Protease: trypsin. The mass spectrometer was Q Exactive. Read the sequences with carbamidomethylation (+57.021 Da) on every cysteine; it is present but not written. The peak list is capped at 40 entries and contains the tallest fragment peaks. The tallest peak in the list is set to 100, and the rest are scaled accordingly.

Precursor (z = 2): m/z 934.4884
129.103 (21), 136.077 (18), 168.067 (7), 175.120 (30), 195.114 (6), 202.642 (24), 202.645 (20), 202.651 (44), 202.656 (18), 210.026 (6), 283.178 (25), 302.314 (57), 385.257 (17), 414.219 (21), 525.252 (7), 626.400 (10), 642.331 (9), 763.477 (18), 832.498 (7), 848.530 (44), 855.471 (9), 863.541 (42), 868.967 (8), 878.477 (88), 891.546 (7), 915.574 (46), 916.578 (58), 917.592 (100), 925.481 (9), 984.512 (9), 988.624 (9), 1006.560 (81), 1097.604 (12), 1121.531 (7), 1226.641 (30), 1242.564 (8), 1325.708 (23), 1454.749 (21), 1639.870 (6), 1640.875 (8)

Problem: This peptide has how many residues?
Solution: Length: 16 residues.

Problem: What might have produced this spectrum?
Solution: MPGKEVELENDLQPLR - high

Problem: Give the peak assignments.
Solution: y1 175.120; internal PGK 283.178; y3 385.257; b4 414.219; b5-H2O 525.252; y5 626.400; b6 642.331; y7 855.471; y15++ 868.967; precursor-H2O++ 925.481; y8 984.512; y9 1097.604; y10 1226.641; b11 1242.564; y11 1325.708; y12 1454.749; y14 1639.870; y14 M+1 1640.875

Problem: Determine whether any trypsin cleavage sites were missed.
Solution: Count: 1. Location: after K4.